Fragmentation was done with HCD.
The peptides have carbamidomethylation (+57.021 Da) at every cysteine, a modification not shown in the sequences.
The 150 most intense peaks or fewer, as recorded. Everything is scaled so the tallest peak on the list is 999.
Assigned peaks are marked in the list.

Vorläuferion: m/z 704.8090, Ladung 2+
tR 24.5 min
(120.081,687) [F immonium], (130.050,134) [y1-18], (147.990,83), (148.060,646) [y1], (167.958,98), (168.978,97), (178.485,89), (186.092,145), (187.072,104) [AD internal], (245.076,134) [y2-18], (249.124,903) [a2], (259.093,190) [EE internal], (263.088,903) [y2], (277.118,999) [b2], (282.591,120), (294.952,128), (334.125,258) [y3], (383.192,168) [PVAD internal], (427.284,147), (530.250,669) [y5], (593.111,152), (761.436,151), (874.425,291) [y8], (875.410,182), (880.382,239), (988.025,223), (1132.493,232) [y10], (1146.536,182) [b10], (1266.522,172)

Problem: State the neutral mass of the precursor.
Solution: By the relation M = (m/z − 1.00728) × 2, M is 1407.603 Da.

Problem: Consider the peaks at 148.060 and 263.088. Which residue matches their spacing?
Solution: A residue mass of 115.027, that of aspartate (D), matches the observed gap of 115.028.

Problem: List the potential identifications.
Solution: FEEESKEPVADE
Chance of being right: 99%
Other contenders: none close

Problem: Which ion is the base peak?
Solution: m/z 277.118 is b2: the first 2 residues (FE), charge 1+.

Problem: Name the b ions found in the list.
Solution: b2 and b10.

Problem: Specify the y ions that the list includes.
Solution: y1, y2, y3, y5, y8 and y10.

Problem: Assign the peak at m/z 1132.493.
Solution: m/z 1132.493: y10, the last 10 residues (EESKEPVADE), charge 1+.